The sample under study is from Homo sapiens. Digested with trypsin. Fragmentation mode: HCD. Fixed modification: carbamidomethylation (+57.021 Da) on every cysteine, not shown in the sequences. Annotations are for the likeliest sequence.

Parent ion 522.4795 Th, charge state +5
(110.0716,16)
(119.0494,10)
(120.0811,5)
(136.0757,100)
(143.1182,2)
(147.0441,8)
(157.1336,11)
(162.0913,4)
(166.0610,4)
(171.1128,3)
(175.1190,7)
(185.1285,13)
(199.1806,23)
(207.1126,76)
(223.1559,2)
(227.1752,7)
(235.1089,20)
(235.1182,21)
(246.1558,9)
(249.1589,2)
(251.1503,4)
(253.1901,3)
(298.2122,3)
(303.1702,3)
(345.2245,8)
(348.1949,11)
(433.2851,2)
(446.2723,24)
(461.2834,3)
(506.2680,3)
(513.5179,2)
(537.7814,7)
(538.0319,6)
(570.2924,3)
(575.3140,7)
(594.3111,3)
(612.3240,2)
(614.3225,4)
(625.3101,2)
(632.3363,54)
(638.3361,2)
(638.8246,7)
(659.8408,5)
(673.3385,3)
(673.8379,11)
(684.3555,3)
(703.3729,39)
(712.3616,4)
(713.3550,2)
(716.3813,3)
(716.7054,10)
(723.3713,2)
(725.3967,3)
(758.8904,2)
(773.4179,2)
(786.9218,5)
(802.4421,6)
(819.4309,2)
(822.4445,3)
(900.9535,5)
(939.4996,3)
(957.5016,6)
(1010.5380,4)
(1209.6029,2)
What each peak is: 110.0716 imm. H | 120.0811 imm. F | 136.0757 imm. Y | 143.1182 internal-VA-CO | 157.1336 internal-AL-CO | 171.1128 internal-VA | 175.1190 y1 | 185.1285 internal-AL | 199.1806 internal-LL-CO | 207.1126 a2 | 223.1559 internal-HL-CO | 227.1752 internal-LL | 235.1089 b2 | 235.1182 internal-PH | 246.1558 y2 | 251.1503 internal-HL | 298.2122 internal-ALL | 345.2245 y3 | 348.1949 b3 | 446.2723 y4 | 570.2924 y11^2 | 575.3140 y5 | 614.3225 y6-H2O | 632.3363 y6 | 638.8246 y12^2 | 684.3555 y18^3 | 703.3729 y7 | 712.3616 y13^2 | 716.7054 y19^3 | 725.3967 internal-PHLYTL | 802.4421 y8 | 819.4309 y15^2 | 900.9535 y16^2 | 939.4996 y9 | 957.5016 y17^2 | 1010.5380 y10
Candidate: YALLPHLYTLFHQ[Deamidated]AHVAGETVAR (0.99)
Modified residues: deamidation on Q13; Chemical formula: C122H182N32O32; Error: +0.5 ppm; Intensity explained: 83%; Cleavages seen: 20 of 22; Taxon: Homo sapiens; Precursor neutral mass: 2607.361 Da; Order taken from the database: Y1-A2, T9-L10